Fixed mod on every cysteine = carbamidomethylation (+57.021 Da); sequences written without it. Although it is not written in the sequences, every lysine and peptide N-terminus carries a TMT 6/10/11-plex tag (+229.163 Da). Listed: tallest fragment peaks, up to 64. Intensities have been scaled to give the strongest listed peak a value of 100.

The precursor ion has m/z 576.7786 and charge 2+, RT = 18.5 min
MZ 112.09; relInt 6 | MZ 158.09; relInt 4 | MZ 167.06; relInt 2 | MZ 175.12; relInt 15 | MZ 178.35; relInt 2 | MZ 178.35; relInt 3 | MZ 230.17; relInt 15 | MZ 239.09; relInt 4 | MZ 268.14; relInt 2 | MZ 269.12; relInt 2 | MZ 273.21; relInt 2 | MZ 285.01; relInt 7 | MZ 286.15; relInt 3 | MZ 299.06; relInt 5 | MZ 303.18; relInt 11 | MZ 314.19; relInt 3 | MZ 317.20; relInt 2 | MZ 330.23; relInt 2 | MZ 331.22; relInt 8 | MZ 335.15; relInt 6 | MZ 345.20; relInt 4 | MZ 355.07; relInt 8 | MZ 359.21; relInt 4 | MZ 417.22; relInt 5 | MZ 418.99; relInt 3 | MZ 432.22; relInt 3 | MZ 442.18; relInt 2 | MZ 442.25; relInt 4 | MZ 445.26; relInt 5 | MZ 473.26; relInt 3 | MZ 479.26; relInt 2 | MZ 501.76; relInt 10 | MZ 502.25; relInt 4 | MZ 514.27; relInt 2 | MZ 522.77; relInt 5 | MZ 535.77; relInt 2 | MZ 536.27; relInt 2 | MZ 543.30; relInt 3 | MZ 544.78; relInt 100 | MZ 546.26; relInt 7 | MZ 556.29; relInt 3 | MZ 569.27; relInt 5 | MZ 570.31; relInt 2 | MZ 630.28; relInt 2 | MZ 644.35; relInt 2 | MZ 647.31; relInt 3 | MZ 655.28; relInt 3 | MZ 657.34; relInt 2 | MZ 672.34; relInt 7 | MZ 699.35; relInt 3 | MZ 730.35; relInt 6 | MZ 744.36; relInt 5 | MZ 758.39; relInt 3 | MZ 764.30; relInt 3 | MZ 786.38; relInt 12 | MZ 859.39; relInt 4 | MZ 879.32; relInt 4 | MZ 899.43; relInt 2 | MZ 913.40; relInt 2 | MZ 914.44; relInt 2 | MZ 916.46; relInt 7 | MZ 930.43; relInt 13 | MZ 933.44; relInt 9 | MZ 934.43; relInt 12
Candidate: EM[Oxidation]TENQR
Chance of being right: 0.99
Precursor error: -1.5 ppm
Matched intensity: 54%
Protein's organism: Mus musculus
Measured neutral mass: 1151.543 Da
Peak assignments: {"y1": 175.12, "y2": 303.18, "y3": 417.22, "y4": 546.26, "y5": 647.31, "b1": 359.21, "y1-NH3": 158.09, "y2-NH3": 286.15, "y5-NH3": 630.28, "y6-CH4SO": 730.35, "b2-CH4SO": 442.25, "b3-CH4SO": 543.30, "b4-CH4SO": 672.34, "b5-CH4SO": 786.38, "b6-CH4SO": 914.44, "a1": 331.22, "parent-CH4SO^2": 544.78, "immonium R-NH3": 112.09, "intact tag": 230.17}

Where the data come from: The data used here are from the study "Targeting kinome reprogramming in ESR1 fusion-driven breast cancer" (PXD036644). Species in the dataset: Homo sapiens and Mus musculus. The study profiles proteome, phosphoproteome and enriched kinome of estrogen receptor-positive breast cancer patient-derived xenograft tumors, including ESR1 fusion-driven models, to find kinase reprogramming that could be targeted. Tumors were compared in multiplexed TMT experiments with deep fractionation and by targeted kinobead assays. The protein sample was treated with trypsin for digestion. For these measurements the instrument was LTQ Orbitrap and fragmentation was done by HCD.